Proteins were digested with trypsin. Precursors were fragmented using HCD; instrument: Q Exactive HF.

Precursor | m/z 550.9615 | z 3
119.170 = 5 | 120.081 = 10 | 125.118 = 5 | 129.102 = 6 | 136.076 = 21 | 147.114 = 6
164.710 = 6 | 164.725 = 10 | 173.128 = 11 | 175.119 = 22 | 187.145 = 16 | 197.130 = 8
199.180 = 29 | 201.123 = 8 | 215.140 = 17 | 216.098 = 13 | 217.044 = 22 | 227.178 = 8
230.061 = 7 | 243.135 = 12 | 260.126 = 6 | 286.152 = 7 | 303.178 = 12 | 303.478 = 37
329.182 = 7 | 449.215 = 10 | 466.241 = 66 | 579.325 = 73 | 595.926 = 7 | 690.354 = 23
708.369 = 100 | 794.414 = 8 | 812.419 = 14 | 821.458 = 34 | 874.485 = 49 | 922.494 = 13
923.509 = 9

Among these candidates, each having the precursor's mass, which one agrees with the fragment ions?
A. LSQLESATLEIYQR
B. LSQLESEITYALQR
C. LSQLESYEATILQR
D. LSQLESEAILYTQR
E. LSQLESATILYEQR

The answer is A. Count the b and y ions that match: 9 for A, 4 for B, 4 for C, 4 for D and 7 for E.

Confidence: confident, 99%
What each peak is:
136.076: Y immonium
173.128: a2
175.119: y1
187.145: int(TL-28)
197.130: int(TL-18)
201.123: b2
215.140: int(TL)
216.098: int(SQ)
243.135: int(LE)
260.126: int(SAT)
286.152: y2-17
303.178: y2
329.182: b3
449.215: y3-17
466.241: y3
579.325: y4
690.354: y5-18
708.369: y5
812.419: b8-18
821.458: y6
922.494: y7